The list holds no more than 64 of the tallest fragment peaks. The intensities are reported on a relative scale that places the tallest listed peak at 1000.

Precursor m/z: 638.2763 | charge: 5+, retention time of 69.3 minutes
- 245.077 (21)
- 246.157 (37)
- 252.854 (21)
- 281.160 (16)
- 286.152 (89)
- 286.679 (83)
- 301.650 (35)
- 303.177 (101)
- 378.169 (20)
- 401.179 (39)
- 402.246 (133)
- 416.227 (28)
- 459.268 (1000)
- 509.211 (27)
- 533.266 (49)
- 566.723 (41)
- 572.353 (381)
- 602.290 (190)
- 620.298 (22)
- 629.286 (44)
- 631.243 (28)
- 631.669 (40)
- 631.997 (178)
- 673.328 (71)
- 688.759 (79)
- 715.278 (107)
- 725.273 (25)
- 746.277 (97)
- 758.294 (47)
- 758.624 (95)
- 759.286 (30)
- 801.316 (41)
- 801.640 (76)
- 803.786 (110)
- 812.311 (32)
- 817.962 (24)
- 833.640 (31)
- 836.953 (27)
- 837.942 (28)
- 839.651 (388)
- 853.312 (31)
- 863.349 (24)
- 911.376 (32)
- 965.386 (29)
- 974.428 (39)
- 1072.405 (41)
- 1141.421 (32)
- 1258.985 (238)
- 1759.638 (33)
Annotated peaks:
303.177	y2 +QR
402.246	y3 +V
459.268	y4 +G
572.353	y5 +L
286.679	y5++
286.152	b2 +RE
401.179	b3 +D
509.211	b8++
566.723	b9++ +D
631.243	b10++ +E
688.759	b11++ +D
746.277	b12++ +D
803.786	b13++ +D
853.312	b14++ +V
1072.405	b18++
715.278	b18+++
758.294	b19+++ +E
801.316	b20+++ +E
1258.985	b21++ +D
839.651	b21+++
378.169	b6-H2O++
245.077	int. ED
758.624	b19+++ iso1
Proposed sequence: REDKEDEDDEDDDVSHVDEEDVLGVQR
Confidence in the match: almost certain
Not ruled out: none close
PTMs: none
Theoretical neutral mass: 3186.3345 Da
Error: +3.3 ppm
Cleavages seen: 17 of 26
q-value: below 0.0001
Taxon: Mus musculus
Stretches of unproven order: R1-E2, K4-D8, S15-D18, Q26-R27

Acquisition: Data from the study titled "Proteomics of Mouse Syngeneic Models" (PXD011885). The sample under study is from Mus musculus. Conditions of this sample: strain: A20; tumor type: B cell lymphoma; extract: membrane-enriched fraction. Protease used: trypsin. Acquired on Q Exactive with HCD.